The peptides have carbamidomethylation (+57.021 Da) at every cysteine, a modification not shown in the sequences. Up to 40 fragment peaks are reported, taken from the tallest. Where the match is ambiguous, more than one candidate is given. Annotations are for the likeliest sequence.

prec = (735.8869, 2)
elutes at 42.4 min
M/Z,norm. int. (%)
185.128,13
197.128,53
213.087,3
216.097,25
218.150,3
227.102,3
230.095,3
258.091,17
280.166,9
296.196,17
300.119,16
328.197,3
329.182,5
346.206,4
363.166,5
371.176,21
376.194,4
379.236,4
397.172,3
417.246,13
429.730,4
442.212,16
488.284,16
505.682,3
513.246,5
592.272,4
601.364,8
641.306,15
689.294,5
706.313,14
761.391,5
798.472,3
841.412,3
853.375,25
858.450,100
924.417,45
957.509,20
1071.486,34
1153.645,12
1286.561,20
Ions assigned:
ion	m/z
y2	218.150
internal-PVV	296.196
b3-H2O	300.119
y3-H2O	328.197
y3-NH3	329.182
y3	346.206
internal-PCI	371.176
b4-H2O	397.172
y4	417.246
y8++	429.730
internal-PCIA	442.212
y5	488.284
internal-PCIAA	513.246
y6	601.364
internal-PCIAAQ	641.306
y7	761.391
y8-NH3	841.412
y8	858.450
y9	957.509
y11	1153.645
Best hit: STEPVVPCIAAQAK - 99%
Modified residues: only the fixed ones
Molecular formula: C63H107N17O21S
Precursor error: +3.0 ppm
Explained intensity: 49%
Protein match: Paraflagellar rod component (LMXM_36_5870, E9AU22)
Residues: 661-674
Taxon: Leishmania mexicana

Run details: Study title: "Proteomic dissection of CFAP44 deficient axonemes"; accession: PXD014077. Sample source (organism): Leishmania mexicana MHOM/GT/2001/U1103. Experimental condition: strain: MHOM/GT/2001/U1103 Cas9 T7; material: flagellar skeletons (axonemes) of promastigotes; genotype: parental (Cas9 T7); extract: detergent- and salt-insoluble flagellar skeleton fraction. Proteolytic enzyme: trypsin. Instrument used: Q Exactive. Fragmentation used: HCD.